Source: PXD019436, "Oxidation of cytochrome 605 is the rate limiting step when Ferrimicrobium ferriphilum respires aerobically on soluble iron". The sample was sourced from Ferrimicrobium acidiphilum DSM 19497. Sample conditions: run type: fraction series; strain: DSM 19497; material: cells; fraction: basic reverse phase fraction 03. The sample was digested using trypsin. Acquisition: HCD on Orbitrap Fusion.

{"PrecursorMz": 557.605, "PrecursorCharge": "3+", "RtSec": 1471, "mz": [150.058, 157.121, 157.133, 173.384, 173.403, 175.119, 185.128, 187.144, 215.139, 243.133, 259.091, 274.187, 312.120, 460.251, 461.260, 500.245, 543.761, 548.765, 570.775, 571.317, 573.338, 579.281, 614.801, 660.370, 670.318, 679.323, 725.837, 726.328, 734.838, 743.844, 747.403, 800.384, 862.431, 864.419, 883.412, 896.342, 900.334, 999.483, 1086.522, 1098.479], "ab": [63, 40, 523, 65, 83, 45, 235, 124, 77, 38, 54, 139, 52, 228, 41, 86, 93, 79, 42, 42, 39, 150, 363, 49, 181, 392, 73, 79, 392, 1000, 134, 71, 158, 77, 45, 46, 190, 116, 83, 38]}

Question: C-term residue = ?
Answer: Arginine (R).

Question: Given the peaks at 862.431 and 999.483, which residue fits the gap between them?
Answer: Here the gap is 137.052, a match for histidine (H) with its residue mass of 137.059.

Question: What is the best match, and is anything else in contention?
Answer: ALEEAASHN[Deamidated]SSIGEVR (0.99)

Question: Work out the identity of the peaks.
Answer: 157.133 a2, 175.119 y1, 185.128 b2, 215.139 LE-CO internal, 243.133 LE internal, 259.091 EE internal, 274.187 y2, 460.251 y4, 500.245 y9++, 543.761 y10++, 570.775 y11-NH3++, 573.338 y5, 579.281 y11++, 614.801 y12++, 660.370 y6, 670.318 y13-H2O++, 679.323 y13++, 734.838 y14-H2O++, 743.844 y14++, 747.403 y7, 800.384 y15++, 862.431 y8, 999.483 y9, 1086.522 y10, 1098.479 b11

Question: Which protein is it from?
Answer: alanine--glyoxylate transaminase (davT2, A0A0D8FY66), residues 337 to 352.

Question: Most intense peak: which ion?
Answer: m/z 743.844 is identified as y14++, representing the last 14 residues (EEAASHNSSIGEVR), charge 2+.

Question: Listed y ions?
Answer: y1, y2, y4, y5, y6, y7, y8, y9, y10, y11, y12, y13, y14 and y15.